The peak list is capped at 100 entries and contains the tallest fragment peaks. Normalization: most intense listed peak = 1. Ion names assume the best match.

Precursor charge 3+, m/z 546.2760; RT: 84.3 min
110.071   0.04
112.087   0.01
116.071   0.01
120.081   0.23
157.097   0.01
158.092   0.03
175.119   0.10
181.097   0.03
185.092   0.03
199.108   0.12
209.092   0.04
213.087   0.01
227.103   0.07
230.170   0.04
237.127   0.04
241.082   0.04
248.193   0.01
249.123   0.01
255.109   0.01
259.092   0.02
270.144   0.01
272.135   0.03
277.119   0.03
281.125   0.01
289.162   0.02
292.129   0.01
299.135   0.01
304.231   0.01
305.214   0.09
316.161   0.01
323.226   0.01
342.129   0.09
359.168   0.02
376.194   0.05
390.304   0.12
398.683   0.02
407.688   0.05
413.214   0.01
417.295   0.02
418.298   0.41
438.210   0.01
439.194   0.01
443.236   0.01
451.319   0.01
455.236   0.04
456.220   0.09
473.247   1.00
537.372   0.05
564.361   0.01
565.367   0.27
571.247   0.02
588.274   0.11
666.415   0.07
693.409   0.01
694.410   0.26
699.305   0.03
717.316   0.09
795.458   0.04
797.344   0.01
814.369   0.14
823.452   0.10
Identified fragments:
175.119 → y1+
289.162 → y2+
376.194 → y3+
473.247 → y4+
237.127 → y4++
588.274 → y5+
717.316 → y6+
814.369 → y7+
407.688 → y7++
418.298 → b1+
565.367 → b2+
694.410 → b3+
823.452 → b4+
158.092 → y1-NH3+
272.135 → y2-NH3+
455.236 → y4-H2O+
456.220 → y4-NH3+
571.247 → y5-NH3+
699.305 → y6-H2O+
797.344 → y7-NH3+
398.683 → y7-H2O++
390.304 → a1+
537.372 → a2+
666.415 → a3+
795.458 → a4+
157.097 → internal PS-CO
185.092 → internal PS
199.108 → internal EP-CO
209.092 → internal EP-H2O
213.087 → internal DP
227.103 → internal EP
241.082 → internal EE-H2O
249.123 → internal FE-CO
259.092 → internal EE
277.119 → internal FE
281.125 → internal PSN-H2O
299.135 → internal PSN
342.129 → internal PED
112.087 → Imm-R-NH3
120.081 → Imm-F
305.214 → intact tag
Proposed sequence: (+304.21)-LFEEPEDPSNR, 0.99
Modified residues: a TMTpro tag on the N-terminus; Chemical formula: C65[13C]7H110N16[15N]2O25; Theoretical neutral mass: 1635.8065 Da; Error: -0.2 ppm; Explained intensity: 92%; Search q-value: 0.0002

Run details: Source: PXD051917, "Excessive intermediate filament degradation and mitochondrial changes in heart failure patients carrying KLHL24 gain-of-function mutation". The sample originates from Homo sapiens. The digest was prepared with trypsin. Which instrument and fragmentation? Orbitrap Exploris 480 and HCD.